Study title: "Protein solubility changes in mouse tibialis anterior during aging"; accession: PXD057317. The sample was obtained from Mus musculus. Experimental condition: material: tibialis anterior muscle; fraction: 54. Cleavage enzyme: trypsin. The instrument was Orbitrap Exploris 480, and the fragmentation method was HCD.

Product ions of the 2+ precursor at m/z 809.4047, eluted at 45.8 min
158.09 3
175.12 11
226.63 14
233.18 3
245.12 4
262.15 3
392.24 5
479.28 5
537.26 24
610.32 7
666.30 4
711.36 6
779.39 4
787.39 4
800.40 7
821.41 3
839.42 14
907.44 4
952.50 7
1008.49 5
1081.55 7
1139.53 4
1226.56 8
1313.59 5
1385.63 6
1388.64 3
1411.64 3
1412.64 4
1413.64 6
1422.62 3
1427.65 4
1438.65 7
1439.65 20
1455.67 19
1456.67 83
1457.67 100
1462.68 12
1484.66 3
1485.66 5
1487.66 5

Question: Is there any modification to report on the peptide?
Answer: Yes, the peptide has a TMTpro tag on the N-terminus.

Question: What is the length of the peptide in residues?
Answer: 12 residues in total.

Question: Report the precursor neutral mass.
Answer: (m/z − 1.00728) × 2 = 1616.795 Da.

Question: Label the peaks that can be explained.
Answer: {"y5": 537.26, "b5": 839.42, "y1": 175.12, "y11": 1226.56, "parent-H2O++": 800.40, "b6": 952.50, "b3": 610.32, "b7": 1081.55, "b4": 711.36, "b2": 479.28, "b1": 392.24, "y9": 1008.49, "y8": 907.44, "y6": 666.30, "y2-NH3": 245.12, "y10": 1139.53, "y7": 779.39, "y1-NH3": 158.09, "b5-H2O": 821.41, "y2": 262.15}

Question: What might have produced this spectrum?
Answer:
- (tmtpro)-SSMTQLESSTSR | secure, 99%

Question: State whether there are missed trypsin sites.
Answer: Count: 0.